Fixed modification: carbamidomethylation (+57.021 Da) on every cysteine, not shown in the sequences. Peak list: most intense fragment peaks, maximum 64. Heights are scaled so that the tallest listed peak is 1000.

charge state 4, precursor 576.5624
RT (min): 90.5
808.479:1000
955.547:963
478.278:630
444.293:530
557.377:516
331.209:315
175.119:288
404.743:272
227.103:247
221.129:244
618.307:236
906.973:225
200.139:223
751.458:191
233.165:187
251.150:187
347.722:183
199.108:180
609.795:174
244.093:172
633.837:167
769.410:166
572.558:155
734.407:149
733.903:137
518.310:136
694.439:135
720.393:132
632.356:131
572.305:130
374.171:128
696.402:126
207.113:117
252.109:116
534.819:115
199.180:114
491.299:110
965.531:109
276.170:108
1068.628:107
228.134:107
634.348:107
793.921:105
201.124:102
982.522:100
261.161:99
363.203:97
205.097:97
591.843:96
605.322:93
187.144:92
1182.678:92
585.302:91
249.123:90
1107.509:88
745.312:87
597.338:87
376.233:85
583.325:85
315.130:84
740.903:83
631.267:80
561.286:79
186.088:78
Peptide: KSFKPEFGAENIFGGHLLGVR
Probability: 99%
Monoisotopic mass: 2302.2222 Da
Explained intensity: 76%
Backbone bonds with an ion: 14 of 20
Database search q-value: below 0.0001
Taxon: Nematostella vectensis
Stretches of unproven order: K1-F3, P5-E6, G8-E10, G19-V20
Peak annotations: {"175.119": "y1", "199.108": "b2-NH3", "200.139": "internal NI-CO", "205.097": "internal FG", "227.103": "internal PE", "228.134": "internal NI", "233.165": "internal IF-CO", "244.093": "internal EN", "251.150": "internal HL", "252.109": "internal GGH", "261.161": "internal IF", "276.170": "internal FK", "315.130": "internal AEN", "331.209": "y3", "347.722": "y6++", "363.203": "b3", "374.171": "internal PEF", "376.233": "y7++", "404.743": "y8++", "444.293": "y4", "478.278": "y9++", "491.299": "b4", "534.819": "y10++", "557.377": "y5", "561.286": "b10++", "572.305": "p-NH3++++", "572.558": "p-NH3++++ iso1", "583.325": "y11-NH3++", "591.843": "y11++", "609.795": "b11-NH3++", "618.307": "b11++", "694.439": "y6", "720.393": "y14++", "751.458": "y7", "793.921": "y15++", "808.479": "y8", "906.973": "y17++", "955.547": "y9", "1068.628": "y10", "1182.678": "y11"}

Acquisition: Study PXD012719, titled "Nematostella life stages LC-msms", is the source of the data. The sample originates from Nematostella vectensis. Proteolytic enzyme: trypsin. Fragmentation by HCD; spectra measured on Q Exactive.